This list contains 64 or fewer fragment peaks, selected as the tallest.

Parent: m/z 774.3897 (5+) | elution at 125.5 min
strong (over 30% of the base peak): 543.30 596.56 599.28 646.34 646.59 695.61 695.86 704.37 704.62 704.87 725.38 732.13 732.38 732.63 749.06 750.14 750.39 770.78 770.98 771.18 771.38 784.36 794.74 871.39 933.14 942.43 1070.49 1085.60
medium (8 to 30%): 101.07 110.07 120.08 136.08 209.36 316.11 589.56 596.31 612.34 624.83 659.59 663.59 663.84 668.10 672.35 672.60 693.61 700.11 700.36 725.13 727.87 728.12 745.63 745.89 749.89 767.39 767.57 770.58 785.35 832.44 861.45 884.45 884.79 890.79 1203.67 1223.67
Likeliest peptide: TRLEQEIATYRRLLEGEDAHLSSQQASGQSYSSR picked at isotope +1
Match probability: 90%
Modifications: none | Formula: C161H260N52O59 | Calculated mass: 3865.8943 Da | Bond coverage: 10 of 33 | Order not fixed by the main ion series: T1-D18, S23-Q24, G28-Q29, S30-R34
Labelled peaks: 101.07 Imm-Q; 110.07 Imm-H; 136.08 Imm-Y; 316.11 int(EGE); 599.28 y5; 672.35 b11-18^2+; 725.38 b18^3+; 749.06 b19^3+; 770.58 p-18^5+; 770.78 p-17^5+; 770.98 p-17^5+ 13C; 771.18 p-17^5+ 13C2; 771.38 p-17^5+ 13C3; 784.36 y7; 794.74 b20^3+; 832.44 b21^3+; 861.45 b22^3+; 871.39 y8; 933.14 b24^3+; 942.43 y9; 1070.49 y10

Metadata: This one is from Homo sapiens. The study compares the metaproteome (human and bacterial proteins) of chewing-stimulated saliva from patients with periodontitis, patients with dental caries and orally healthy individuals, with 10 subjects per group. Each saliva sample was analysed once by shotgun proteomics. Experimental condition: material: stimulated saliva; extract: LysC and trypsin digest; method: nano-LC C18 reversed phase, Q Exactive HF, top12 DDA HCD. Proteins were subjected to digestion with trypsin. MS2 fragmentation method: HCD.